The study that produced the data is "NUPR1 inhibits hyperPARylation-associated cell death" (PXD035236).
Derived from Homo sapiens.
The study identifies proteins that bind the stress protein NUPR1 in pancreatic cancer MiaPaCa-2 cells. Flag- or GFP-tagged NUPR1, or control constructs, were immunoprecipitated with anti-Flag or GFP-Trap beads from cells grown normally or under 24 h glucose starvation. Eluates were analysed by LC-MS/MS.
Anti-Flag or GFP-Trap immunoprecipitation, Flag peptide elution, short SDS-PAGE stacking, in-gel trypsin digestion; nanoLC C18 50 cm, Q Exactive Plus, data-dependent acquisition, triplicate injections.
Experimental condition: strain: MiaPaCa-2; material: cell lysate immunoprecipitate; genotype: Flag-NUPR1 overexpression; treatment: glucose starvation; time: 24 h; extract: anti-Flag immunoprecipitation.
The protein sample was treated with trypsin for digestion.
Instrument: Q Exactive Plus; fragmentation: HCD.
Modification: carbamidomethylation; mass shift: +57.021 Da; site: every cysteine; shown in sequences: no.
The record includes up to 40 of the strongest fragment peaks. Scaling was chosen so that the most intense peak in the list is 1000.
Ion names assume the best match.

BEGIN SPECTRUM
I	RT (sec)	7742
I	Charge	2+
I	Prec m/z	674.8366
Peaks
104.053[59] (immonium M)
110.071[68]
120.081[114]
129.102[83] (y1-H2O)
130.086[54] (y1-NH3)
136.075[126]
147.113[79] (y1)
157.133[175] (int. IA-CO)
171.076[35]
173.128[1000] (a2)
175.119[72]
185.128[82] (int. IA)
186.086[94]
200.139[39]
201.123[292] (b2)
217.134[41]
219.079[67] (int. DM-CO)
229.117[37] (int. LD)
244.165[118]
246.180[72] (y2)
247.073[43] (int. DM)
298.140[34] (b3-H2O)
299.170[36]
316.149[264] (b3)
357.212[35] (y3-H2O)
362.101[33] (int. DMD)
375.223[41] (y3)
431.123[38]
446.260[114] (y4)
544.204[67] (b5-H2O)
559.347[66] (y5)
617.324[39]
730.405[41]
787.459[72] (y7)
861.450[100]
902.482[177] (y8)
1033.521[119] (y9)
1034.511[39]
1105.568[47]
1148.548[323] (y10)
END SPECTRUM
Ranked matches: {"SLDMDS[Formyl]IIAEVK": 0.90}
Molecular formula: C57H97N13O22S
Calculated monoisotopic mass: 1347.6592 Da
Precursor mass error: -0.4 ppm
Intensity explained: 76%
Backbone bonds with an ion: 9 of 11
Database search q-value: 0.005
Species: Homo sapiens
Observed mass: 1347.659 Da